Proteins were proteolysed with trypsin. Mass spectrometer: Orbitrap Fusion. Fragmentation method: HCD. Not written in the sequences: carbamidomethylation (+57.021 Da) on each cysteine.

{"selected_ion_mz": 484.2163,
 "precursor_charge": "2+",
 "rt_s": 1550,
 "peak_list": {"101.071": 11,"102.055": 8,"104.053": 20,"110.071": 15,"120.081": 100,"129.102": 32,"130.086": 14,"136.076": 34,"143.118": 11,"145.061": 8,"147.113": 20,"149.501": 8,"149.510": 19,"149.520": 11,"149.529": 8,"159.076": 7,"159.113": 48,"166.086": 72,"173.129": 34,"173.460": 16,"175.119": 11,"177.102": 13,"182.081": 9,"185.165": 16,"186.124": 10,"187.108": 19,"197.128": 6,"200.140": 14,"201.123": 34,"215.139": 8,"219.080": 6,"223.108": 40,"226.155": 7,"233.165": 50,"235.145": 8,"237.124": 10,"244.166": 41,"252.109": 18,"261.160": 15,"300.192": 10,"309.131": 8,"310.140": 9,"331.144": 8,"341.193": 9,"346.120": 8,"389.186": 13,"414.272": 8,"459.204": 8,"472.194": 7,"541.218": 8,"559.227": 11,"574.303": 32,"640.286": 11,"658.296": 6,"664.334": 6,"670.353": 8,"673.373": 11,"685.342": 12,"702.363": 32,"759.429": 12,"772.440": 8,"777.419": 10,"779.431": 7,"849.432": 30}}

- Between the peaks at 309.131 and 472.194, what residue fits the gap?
  The gap is 163.063, which matches tyrosine (Y), residue mass 163.063.

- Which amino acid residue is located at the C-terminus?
  Phenylalanine [F].

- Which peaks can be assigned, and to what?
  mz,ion
166.086,y1
223.108,y2
310.140,y3
252.109,b2
309.131,b3
472.194,b4
559.227,b5
658.296,b6
541.218,b5-H2O
640.286,b6-H2O
110.071,Imm-H
120.081,Imm-F
136.076,Imm-Y

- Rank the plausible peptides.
  NHGYSVSGF 99%

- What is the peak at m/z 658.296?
  m/z 658.296 is b6: the first 6 residues (NHGYSV), charge 1+.

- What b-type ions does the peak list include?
  b2, b3, b4, b5 and b6.

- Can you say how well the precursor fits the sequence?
  Computed m/z 484.2170, giving -1.5 ppm error.